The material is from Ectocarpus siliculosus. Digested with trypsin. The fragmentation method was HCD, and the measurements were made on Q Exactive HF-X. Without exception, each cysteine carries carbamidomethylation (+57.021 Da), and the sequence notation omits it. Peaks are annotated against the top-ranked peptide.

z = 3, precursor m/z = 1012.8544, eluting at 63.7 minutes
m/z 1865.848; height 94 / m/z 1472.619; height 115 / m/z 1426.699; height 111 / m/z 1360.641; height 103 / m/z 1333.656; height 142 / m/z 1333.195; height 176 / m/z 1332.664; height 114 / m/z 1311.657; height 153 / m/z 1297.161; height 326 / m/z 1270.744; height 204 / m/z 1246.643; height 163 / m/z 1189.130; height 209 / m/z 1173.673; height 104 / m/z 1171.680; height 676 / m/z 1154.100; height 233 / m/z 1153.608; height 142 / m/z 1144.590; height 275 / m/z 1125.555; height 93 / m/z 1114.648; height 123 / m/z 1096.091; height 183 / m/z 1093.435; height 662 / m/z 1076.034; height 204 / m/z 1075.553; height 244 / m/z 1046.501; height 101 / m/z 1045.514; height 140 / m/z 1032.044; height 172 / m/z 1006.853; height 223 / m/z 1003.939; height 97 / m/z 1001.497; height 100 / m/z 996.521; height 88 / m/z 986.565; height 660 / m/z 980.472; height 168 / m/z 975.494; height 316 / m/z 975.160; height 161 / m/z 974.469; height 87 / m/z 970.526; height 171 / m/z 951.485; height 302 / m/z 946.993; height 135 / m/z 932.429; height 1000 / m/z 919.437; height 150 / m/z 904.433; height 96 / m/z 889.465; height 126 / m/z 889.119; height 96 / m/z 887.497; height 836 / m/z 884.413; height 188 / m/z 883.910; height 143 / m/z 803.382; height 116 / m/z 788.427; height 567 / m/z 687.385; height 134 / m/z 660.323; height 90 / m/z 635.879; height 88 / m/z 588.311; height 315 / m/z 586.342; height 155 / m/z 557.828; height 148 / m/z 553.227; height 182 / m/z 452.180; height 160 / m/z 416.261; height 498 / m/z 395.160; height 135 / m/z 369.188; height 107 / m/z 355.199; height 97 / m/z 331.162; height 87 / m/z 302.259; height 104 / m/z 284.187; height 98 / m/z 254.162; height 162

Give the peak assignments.
y4 (416.26); y6 +GD (588.31); y7 +V (687.39); y8 +T (788.43); y9 +V (887.50); y10 +V (986.57); y11 +K (1114.65); y11^2 (557.83); y12 +G (1171.68); y12^2 (586.34); y13 +V (1270.74); y13^2 (635.88); y18^2 (946.99); y19^2 +V (996.52); y20^2 +A (1032.04); y21^2 +K (1096.09); y22^2 +D (1153.61); y23^2 +A (1189.13); y24^2 +D (1246.64); y25^2 +T (1297.16); y26^2 +A (1332.66); y28^2 +ST (1426.70); y28^3 (951.49); y29^3 +A (975.16); b7 (660.32); b10 +ADK (974.47); b11 +A (1045.51); b12 +V (1144.59); b14 +SE (1360.64); b17^2 +YNE (883.91); b18 +V (1865.85); b21^2 +GKV (1075.55); b4-H2O (355.20); parent-H2O^3 (1006.85); int. ASTA (331.16); b17^2 13C (884.41); y29^3 13C (975.49); y22^2 13C (1154.10)

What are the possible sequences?
- IASTATDADKAVSEYNEVGKVVTVGDGIAR	high